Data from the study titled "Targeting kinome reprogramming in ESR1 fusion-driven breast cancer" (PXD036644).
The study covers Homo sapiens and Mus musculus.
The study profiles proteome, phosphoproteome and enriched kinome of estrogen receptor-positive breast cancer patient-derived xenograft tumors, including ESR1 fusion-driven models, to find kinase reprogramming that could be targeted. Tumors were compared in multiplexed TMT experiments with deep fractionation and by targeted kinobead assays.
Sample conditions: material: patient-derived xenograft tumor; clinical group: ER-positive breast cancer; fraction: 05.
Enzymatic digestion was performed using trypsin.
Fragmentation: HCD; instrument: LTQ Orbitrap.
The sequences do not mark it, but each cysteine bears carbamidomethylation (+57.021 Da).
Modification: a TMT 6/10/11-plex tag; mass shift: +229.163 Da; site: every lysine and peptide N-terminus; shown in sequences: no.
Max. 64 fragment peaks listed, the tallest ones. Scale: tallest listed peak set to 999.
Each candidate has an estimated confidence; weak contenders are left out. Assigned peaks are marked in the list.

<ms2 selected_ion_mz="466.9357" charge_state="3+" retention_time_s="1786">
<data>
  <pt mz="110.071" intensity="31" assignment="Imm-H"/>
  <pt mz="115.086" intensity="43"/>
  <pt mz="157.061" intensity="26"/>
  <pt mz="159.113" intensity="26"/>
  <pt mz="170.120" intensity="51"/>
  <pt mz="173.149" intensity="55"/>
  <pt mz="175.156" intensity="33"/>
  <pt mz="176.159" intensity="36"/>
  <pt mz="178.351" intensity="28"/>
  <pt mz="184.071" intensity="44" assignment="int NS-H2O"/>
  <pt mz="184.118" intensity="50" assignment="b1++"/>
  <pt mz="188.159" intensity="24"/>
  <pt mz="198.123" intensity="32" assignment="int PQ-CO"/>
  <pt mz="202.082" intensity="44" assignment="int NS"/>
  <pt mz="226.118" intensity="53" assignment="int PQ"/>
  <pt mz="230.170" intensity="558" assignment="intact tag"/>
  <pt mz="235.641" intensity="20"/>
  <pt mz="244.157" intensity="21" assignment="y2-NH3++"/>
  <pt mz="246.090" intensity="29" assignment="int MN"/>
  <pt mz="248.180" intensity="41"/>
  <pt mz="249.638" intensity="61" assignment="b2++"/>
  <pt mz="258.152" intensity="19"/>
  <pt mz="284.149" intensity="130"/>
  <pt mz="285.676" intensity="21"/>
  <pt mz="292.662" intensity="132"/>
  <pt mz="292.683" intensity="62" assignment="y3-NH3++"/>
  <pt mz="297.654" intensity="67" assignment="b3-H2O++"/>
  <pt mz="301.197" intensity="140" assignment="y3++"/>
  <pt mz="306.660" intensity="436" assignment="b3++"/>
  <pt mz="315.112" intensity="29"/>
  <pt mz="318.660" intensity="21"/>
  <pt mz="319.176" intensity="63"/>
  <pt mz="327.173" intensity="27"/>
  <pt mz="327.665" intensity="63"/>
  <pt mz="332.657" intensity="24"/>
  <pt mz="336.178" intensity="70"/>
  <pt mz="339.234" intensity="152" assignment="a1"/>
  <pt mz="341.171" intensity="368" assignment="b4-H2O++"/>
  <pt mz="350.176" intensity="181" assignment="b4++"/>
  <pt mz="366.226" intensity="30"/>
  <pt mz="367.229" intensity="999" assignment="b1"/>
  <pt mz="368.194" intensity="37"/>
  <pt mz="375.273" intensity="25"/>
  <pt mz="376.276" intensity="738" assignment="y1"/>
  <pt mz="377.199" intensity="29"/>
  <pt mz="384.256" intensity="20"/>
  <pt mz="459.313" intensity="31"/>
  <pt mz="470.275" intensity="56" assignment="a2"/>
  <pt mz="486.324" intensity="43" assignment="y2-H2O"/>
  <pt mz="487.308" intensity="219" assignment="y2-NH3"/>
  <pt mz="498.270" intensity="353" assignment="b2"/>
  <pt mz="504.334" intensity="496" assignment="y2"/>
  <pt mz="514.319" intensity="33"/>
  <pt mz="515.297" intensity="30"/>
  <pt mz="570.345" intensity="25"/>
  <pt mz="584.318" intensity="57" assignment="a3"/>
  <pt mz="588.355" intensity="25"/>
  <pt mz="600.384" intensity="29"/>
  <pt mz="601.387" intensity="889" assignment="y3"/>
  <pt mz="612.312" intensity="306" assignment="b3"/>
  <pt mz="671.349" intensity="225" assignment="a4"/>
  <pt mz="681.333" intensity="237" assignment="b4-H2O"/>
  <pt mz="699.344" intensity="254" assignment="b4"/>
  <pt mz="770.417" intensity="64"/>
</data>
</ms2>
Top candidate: HMNSVPQK (confident)
PTMs: only the fixed ones
Calculated monoisotopic mass: 1397.7855 Da
Precursor error: -0.2 ppm
Intensity explained: 84%
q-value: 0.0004
Protein match: Nuclear pore complex protein Nup107 (NUP107, P57740)
Location: 766-773